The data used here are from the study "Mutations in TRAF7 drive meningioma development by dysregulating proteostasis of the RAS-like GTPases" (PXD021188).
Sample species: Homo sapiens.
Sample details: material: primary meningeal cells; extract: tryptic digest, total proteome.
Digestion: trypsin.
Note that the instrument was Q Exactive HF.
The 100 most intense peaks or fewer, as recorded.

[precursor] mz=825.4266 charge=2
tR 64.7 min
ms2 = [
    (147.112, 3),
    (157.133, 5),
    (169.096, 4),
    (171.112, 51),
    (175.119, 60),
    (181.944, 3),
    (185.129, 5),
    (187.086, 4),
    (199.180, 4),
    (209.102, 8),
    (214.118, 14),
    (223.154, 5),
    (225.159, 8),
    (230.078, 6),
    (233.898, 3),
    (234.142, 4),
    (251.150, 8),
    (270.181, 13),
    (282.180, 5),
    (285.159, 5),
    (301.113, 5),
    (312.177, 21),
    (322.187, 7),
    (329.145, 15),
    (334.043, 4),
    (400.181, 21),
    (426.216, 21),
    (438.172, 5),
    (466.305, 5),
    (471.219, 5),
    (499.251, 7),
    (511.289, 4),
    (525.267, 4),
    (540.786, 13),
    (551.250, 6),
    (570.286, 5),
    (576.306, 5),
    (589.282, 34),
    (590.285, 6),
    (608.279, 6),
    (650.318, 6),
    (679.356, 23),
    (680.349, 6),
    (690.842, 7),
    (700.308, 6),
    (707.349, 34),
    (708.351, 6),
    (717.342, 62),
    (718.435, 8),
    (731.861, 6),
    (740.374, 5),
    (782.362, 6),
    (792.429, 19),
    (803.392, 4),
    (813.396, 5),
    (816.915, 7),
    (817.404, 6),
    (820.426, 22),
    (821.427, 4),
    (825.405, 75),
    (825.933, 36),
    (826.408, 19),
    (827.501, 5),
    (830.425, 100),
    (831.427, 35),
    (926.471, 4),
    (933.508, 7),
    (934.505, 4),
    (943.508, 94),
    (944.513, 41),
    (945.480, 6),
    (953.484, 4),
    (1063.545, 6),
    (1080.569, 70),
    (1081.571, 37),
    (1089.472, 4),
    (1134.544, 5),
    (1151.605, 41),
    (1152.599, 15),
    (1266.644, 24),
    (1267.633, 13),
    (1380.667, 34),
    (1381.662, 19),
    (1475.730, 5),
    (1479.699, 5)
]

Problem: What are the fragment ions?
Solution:
y(1): 175.119
y(2): 312.177
y(3): 426.216
y(4): 589.282
y(5): 717.342
y(6): 830.425
y(7): 943.508
y(8): 1080.569
y(8)^2: 540.786
y(9): 1151.605
y(9)^2: 576.306
y(10): 1266.644
y(11): 1380.667
y(11)^2: 690.842
y(12)^2: 740.374
b(2): 171.112
b(3): 270.181
b(5): 499.251
b(6): 570.286
b(7): 707.349
b(8): 820.426
b(9): 933.508
b(13): 1475.730
y(5)-NH3: 700.308
y(6)-NH3: 813.396
y(8)-NH3: 1063.545
y(12)-NH3^2: 731.861
a(8): 792.429
prec-NH3^2: 816.915
AH internal: 209.102
VN internal: 214.118
HL-CO internal: 223.154
ND internal: 230.078
HL internal: 251.150
NDA internal: 301.113
AHL internal: 322.187
VND internal: 329.145
AVND internal: 400.181
NDAH internal: 438.172
y(4) iso1: 590.285
b(7) iso1: 708.351
b(8) iso1: 821.427
y(6) iso1: 831.427
b(9) iso1: 934.505
y(7) iso1: 944.513
y(8) iso1: 1081.571
y(9) iso1: 1152.599
y(11) iso1: 1381.662

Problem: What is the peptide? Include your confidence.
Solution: VAVNDAHLLQYNHR
Assignment confidence: 99%